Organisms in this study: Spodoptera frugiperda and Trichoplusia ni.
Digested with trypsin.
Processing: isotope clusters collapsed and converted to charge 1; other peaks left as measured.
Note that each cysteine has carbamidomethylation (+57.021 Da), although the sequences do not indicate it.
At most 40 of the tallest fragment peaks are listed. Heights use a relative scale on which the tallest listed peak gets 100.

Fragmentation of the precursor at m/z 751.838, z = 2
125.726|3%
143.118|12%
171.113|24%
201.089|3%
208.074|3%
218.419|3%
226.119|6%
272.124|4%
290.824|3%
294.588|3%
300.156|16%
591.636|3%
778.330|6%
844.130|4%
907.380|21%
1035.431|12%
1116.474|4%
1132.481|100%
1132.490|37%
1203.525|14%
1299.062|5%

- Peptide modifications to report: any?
  No, there is none to report.

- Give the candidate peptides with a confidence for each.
  VAEAPQECEWQR
Confidence in the match: confident

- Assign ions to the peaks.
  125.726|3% n/a
143.118|12% a2
171.113|24% b2
201.089|3% internal AE
208.074|3% n/a
218.419|3% n/a
226.119|6% internal PQ
272.124|4% internal AEA
290.824|3% n/a
294.588|3% n/a
300.156|16% b3
591.636|3% n/a
778.330|6% y5
844.130|4% n/a
907.380|21% y6
1035.431|12% y7
1116.474|4% n/a
1132.481|100% y8
1132.490|37% n/a
1203.525|14% y9
1299.062|5% n/a

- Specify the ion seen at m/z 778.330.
  At m/z 778.330: y5, corresponding to the last 5 residues (CEWQR), charge 1+.

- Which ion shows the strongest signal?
  Assignment for m/z 1132.481: y8, i.e. the last 8 residues (PQECEWQR), charge 1+.